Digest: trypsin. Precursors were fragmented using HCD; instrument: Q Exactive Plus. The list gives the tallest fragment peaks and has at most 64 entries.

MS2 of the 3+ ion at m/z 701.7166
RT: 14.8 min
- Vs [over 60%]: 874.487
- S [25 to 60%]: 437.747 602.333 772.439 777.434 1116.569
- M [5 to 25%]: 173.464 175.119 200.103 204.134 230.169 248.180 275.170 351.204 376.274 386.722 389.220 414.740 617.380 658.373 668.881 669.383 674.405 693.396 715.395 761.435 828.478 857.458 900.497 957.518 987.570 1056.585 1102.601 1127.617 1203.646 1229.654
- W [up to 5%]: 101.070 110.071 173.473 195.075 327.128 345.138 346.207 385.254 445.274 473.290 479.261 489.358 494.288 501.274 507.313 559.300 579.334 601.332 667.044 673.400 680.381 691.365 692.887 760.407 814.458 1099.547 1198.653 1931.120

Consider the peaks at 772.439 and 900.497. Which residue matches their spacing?
That is a gap of 128.058, so it matches glutamine (Q) (residue mass 128.059).

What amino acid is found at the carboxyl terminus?
Arginine, written R.

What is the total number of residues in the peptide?
17 residues in total.

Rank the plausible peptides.
(+229.16)-AATEVAQTDLPPTH(+57.02)PIR
Conf.: 90%

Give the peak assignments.
y7 874.487
b4 602.333
y7^2 437.747
b6 772.439
b9 1116.569
y6 777.434
y8 987.570
y6^2 389.220
y10 1203.646
cleaved tag 230.169
b7 900.497
internal AQ 200.103
y9 1102.601
b10 1229.654
y7-NH3 857.458
y1 175.119
y3 385.254
imm Q 101.070
imm H 110.071
y5 680.381
b9-NH3 1099.547
b3 473.290
internal QTD-H2O 327.128
y4 579.334
y6-NH3 760.407
internal QTD 345.138
y8^2 494.288

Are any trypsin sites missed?
No site was missed.

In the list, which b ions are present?
b3, b4, b6, b7, b9 and b10.

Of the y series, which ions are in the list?
y1, y3, y4, y5, y6, y7, y8, y9 and y10.